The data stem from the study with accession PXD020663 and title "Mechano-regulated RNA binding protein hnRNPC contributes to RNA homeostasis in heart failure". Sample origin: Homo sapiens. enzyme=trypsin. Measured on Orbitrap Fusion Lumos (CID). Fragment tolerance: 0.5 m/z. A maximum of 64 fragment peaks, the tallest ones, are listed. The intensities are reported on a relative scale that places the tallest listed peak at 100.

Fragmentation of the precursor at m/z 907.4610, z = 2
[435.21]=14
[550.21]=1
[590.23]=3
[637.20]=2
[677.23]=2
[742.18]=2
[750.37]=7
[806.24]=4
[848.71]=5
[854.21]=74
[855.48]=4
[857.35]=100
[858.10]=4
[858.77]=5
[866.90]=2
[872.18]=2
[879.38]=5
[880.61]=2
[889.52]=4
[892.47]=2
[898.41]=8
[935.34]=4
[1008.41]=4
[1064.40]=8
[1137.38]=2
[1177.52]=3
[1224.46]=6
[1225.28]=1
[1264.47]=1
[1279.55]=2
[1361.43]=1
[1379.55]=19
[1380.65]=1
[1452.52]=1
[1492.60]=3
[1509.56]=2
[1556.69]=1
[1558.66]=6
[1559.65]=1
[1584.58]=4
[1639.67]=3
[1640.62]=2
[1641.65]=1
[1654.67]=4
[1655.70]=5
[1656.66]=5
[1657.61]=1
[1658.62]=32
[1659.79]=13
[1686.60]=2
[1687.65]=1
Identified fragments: 435.21 y3+ | 550.21 y4+ | 590.23 b2+ | 637.20 y5+ | 750.37 y6+ | 806.24 b4+ | 879.38 y7+ | 898.41 p-H2O++ | 935.34 b5+ | 1008.41 y8+ | 1064.40 b6+ | 1137.38 y9+ | 1177.52 b7+ | 1224.46 y10+ | 1225.28 y10+ isotope | 1379.55 b9+ | 1380.65 b9+ isotope | 1492.60 b10+ | 1639.67 b11+ | 1640.62 b11+ isotope
Top candidate: (tmtpro)-GK(succ)SEEELSDLFR [strong]
Mass error: +0.5 ppm; Explained intensity: 26%; Protein: Troponin C, slow skeletal and cardiac muscles (TNNC1, P63316); Measured neutral mass: 1812.907 Da; Residues whose order the peaks leave open: G1-K2